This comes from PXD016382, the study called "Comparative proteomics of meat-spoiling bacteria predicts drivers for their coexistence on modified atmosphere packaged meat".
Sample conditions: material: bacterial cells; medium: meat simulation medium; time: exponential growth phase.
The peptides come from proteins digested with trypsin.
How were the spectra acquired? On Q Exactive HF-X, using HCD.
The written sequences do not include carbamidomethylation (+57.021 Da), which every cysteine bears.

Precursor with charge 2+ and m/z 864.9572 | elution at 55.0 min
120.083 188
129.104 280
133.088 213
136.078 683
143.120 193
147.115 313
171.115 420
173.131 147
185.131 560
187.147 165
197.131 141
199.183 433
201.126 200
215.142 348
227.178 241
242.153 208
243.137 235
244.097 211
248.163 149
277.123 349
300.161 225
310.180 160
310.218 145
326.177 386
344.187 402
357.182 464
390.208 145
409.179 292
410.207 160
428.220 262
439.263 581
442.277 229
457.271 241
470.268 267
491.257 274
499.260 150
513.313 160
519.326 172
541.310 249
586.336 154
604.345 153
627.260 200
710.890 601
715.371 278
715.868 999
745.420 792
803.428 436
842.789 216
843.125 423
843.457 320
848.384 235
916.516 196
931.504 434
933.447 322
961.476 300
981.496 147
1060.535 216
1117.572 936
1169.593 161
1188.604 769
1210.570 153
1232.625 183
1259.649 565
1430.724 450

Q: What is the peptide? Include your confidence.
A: GLADLAAGEWPEATVTK
How sure: confident, 99%

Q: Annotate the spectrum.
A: 129.10 (y1-H2O); 143.12 (a2); 147.12 (y1); 171.12 (b2); 242.15 (b3); 248.16 (y2); 300.16 (int(LAD)); 357.18 (b4); 470.27 (b5); 513.31 (a6); 519.33 (y5); 541.31 (b6); 745.42 (y7); 931.50 (y8); 1060.54 (y9); 1117.57 (y10); 1188.60 (y11); 1259.65 (y12)

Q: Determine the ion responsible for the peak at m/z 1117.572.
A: It is y10 at m/z 1117.572: the last 10 residues (GEWPEATVTK), charge 1+.